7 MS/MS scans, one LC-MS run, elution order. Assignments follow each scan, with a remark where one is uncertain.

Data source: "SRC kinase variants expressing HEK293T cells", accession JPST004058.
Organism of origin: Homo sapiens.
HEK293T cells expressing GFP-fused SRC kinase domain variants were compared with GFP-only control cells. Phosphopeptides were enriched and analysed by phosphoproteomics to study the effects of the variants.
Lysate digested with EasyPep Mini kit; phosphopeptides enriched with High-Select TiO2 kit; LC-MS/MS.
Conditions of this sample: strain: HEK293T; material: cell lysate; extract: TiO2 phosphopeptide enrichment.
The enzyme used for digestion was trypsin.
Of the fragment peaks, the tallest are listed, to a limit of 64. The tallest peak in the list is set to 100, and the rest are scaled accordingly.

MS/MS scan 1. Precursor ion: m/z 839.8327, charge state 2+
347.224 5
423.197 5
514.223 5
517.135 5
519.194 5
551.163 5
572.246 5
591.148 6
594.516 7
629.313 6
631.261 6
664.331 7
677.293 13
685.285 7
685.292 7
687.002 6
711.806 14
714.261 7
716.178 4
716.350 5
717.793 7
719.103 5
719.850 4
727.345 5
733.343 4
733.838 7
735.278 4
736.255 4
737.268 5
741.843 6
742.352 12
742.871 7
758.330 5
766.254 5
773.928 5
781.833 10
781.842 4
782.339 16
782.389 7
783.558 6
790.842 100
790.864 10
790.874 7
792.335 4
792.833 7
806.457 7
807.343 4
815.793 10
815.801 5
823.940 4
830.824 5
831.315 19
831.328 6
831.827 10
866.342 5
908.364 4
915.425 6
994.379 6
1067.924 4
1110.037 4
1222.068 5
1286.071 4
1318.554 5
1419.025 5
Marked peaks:
m/z 347.22: y3 +VTK
m/z 514.22: y4 +S(ph)
m/z 685.29: y7 +GGG
m/z 677.29: y13++
m/z 994.38: b9
m/z 711.81: y14-H3PO4++
m/z 717.79: b15-H3PO4++
m/z 790.84: prec-H3PO4++
m/z 830.82: prec-H2O++
m/z 831.32: prec-NH3++
m/z 831.33: prec-H2O++ isotope
m/z 831.83: prec-H2O++ 2nd isotope
Possible identities:
1. ASS(ph)HSSQTQGGGS(ph)VTK [30%]
2. ASS(ph)HS(ph)SQTQGGGSVTK [15%]
3. ASS(ph)HSS(ph)QTQGGGSVTK [10%]
4. ASS(ph)HSSQTQGGGSVT(ph)K [10%]
5. something else [35%]

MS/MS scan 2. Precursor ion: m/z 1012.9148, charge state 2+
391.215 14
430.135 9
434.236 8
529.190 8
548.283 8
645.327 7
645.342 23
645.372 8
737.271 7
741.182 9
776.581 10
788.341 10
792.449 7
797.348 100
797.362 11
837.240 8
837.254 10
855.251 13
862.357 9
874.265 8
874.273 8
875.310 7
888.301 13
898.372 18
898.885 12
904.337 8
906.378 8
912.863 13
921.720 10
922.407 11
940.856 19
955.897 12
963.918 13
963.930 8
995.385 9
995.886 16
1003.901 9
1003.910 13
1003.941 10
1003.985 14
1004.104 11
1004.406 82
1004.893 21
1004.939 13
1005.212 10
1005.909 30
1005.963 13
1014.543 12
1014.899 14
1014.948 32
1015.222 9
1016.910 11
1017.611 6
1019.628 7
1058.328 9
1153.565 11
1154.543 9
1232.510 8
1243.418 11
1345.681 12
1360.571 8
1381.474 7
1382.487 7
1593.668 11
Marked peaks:
m/z 434.24: y3 +TWK
m/z 548.28: y4 +N
m/z 645.34: y5 +P
m/z 1593.67: y13
m/z 797.35: y13++
m/z 898.37: y15++ +SD
m/z 955.90: y16++ +D
m/z 529.19: b5
m/z 1058.33: b9
m/z 1243.42: b11 +QG
m/z 788.34: y13-H2O++
m/z 855.25: b7-H2O
m/z 963.92: prec-H3PO4++
m/z 1003.90: prec-H2O++
m/z 1004.41: prec-NH3++
Possible identities:
1. NDSDPTY(ph)GQQGHPNTWK [99%]
Formula: C83H118N25O33P

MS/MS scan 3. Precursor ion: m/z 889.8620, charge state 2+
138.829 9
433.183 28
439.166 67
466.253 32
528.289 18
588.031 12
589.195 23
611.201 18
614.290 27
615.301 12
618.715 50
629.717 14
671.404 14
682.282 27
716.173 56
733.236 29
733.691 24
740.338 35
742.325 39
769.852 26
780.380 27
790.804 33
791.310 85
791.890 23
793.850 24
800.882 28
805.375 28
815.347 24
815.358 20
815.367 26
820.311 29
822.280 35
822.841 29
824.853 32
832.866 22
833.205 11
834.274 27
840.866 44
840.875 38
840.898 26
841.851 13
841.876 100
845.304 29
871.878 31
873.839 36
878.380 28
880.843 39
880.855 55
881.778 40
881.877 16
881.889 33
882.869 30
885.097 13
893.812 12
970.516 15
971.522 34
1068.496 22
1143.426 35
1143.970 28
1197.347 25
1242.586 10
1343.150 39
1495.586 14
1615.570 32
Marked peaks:
m/z 815.36: y6
m/z 1068.50: y9 +PGV
m/z 682.28: y11++ +QS(ph)
m/z 790.80: y13++ +GC(cam)
m/z 740.34: y5-H2O
m/z 840.87: prec-H3PO4++
m/z 880.86: prec-H2O++
Possible identities:
1. TPGC(cam)QS(ph)PGVGRY(ph)SPR [35%]
2. TPGC(cam)QS(ph)PGVGRYS(ph)PR [35%]
3. T(ph)PGC(cam)QSPGVGRYS(ph)PR [10%]
4. something else [20%]

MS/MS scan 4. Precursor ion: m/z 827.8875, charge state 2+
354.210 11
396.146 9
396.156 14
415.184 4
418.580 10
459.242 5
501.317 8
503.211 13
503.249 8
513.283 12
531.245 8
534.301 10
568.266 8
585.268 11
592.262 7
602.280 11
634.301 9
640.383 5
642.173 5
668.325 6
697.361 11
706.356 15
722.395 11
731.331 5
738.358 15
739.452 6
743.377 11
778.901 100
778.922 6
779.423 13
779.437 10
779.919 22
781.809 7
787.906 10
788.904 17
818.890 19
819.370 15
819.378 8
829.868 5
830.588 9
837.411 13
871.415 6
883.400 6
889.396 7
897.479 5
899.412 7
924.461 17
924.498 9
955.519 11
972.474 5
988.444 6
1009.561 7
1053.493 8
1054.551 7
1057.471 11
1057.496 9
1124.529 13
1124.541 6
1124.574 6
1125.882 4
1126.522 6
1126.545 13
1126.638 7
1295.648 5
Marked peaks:
m/z 924.46: y8
m/z 1124.57: y10 +SL
m/z 731.33: b7
m/z 889.40: b9 +GT
m/z 818.89: prec-H2O++
m/z 819.37: prec-NH3++
Possible identities:
1. AENSESLGTVPEHER [90%]
Formula: C67H107N21O28

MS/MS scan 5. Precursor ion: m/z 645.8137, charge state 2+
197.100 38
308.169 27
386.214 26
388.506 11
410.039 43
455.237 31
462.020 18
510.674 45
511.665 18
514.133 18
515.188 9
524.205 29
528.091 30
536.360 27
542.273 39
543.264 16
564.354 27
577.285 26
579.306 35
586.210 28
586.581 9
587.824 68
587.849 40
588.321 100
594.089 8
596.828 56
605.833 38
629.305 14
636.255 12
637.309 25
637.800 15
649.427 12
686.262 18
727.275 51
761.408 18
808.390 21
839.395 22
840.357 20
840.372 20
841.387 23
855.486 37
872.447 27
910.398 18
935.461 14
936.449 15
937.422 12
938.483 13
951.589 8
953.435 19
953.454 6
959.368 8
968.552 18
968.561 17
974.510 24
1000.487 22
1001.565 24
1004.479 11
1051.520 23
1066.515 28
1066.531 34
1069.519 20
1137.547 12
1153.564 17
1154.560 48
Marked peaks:
m/z 386.21: y3 +PNR
m/z 727.28: y6 +SSS(ph)
m/z 840.36: y7 +L
m/z 953.45: y8 +L
m/z 1066.53: y9 +L
m/z 1153.56: y10 +S
m/z 577.29: y10++
m/z 564.35: b5
m/z 455.24: y4-H3PO4
m/z 542.27: y5-H3PO4
m/z 629.31: y6-H3PO4
m/z 968.55: y9-H3PO4
m/z 197.10: a2
m/z 536.36: a5
m/z 596.83: prec-H3PO4++
m/z 637.31: prec-NH3++
Possible identities:
1. HSLLLSSS(ph)PNR [95%]
Formula: C51H88N17O20P

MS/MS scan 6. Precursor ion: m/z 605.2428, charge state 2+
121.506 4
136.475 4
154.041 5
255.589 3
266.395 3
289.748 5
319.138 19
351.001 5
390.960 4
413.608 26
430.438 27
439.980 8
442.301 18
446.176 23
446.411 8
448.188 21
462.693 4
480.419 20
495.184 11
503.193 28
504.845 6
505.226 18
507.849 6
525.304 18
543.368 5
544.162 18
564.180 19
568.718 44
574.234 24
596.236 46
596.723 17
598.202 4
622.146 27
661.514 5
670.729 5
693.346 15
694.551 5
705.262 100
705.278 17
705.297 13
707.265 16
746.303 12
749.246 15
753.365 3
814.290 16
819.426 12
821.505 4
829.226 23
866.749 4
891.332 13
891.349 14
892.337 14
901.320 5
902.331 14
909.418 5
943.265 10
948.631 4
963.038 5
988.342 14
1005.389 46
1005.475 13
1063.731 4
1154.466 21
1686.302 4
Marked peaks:
m/z 705.26: y5
m/z 891.33: y6 +W
m/z 446.18: y6++
m/z 1005.39: y7 +N
m/z 503.19: y7++
m/z 319.14: b3 +GFN
m/z 505.23: b4 +W
m/z 988.34: y7-NH3
m/z 596.24: prec-H2O++
m/z 596.72: prec-NH3++
m/z 544.16: int NWY(ph)
m/z 892.34: y6 isotope
Possible identities:
1. GFNWY(ph)GTER [90%]
Formula: C52H69N14O18P

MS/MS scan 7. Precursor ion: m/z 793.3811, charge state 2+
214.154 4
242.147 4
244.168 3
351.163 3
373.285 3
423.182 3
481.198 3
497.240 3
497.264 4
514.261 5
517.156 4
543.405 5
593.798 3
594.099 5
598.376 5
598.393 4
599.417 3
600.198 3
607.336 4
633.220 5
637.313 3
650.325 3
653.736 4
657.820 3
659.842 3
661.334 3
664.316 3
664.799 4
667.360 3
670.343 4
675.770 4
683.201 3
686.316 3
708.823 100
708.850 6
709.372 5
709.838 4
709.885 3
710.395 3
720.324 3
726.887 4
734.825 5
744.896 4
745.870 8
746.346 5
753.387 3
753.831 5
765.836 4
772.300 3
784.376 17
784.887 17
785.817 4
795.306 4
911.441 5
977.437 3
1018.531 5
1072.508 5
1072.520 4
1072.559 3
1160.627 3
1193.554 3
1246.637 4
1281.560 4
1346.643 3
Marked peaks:
m/z 373.29: y3 +LLK
m/z 598.39: y5 +PQ
m/z 1072.51: y9
m/z 242.15: b2 +QI
m/z 514.26: b5 +SGQ
m/z 1246.64: y12-H3PO4
m/z 497.24: b5-NH3
m/z 746.35: b7-H2O
m/z 214.15: a2
m/z 784.38: prec-H2O++
Possible identities:
1. QISGQYSGS(ph)PQLLK [55%]
2. QISGQYS(ph)GSPQLLK [30%]